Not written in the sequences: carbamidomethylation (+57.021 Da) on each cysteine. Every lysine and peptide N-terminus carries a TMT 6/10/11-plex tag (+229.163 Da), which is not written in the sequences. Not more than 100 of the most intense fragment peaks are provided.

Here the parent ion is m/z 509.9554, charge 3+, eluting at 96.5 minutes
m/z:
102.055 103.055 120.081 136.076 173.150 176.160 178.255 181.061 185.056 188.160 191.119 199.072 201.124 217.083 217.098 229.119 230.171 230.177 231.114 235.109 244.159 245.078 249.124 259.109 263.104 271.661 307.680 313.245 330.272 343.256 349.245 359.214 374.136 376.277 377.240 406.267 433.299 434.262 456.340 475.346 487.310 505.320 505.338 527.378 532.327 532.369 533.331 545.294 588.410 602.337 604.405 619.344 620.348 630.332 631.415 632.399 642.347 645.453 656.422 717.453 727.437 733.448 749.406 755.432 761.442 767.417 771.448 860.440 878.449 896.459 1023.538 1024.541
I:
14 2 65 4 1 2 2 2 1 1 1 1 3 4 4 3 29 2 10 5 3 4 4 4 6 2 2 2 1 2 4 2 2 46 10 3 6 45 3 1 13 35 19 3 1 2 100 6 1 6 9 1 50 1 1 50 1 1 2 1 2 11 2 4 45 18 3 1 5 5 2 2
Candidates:
1. FGVVEFDEK: near certain, 99%
Modifications: only the fixed ones | Elemental formula: C66[13C]8H112N12[15N]2O20 | Explained intensity: 87% | Bonds covered: 8 of 8 | From protein: Glucose-1-phosphate thymidylyltransferase (Dhaf_4472, B8FWH6) | Position in protein: 143-151 | Protein's organism: Desulfitobacterium hafniense | Observed mass: 1526.844 Da
Peak assignments: {"102.055": "imm. E", "120.081": "imm. F", "201.124": "int VE-CO", "217.083": "int DE-CO", "229.119": "int VE", "230.171": "whole tag", "235.109": "int FD-CO", "244.159": "y(2)-H2O 2+", "245.078": "int DE", "263.104": "int FD", "349.245": "a(1)", "376.277": "y(1)", "377.240": "b(1)", "406.267": "a(2)", "434.262": "b(2)", "487.310": "y(2)-H2O", "505.320": "y(2)", "505.338": "a(3)", "533.331": "b(3)", "602.337": "y(3)-H2O", "604.405": "a(4)", "620.348": "y(3)", "632.399": "b(4)", "733.448": "a(5)", "749.406": "y(4)-H2O", "761.442": "b(5)", "767.417": "y(4)", "878.449": "y(5)-H2O", "896.459": "y(5)", "1023.538": "b(7)", "1024.541": "b(7) iso1"}

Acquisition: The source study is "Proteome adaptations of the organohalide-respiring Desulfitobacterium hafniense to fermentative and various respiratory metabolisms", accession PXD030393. The specimen is from Desulfitobacterium hafniense DCB-2. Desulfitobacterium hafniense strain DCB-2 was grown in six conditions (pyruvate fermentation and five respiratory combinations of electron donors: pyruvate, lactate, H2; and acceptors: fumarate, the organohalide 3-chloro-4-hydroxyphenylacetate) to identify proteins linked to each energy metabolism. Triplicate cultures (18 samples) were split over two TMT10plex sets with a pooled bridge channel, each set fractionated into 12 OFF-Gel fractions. Sample conditions: strain: DCB-2; material: cells; extract: OFF-Gel peptide fraction; fraction: 01. Digestion enzyme: trypsin. Setup: Orbitrap Fusion Lumos, HCD.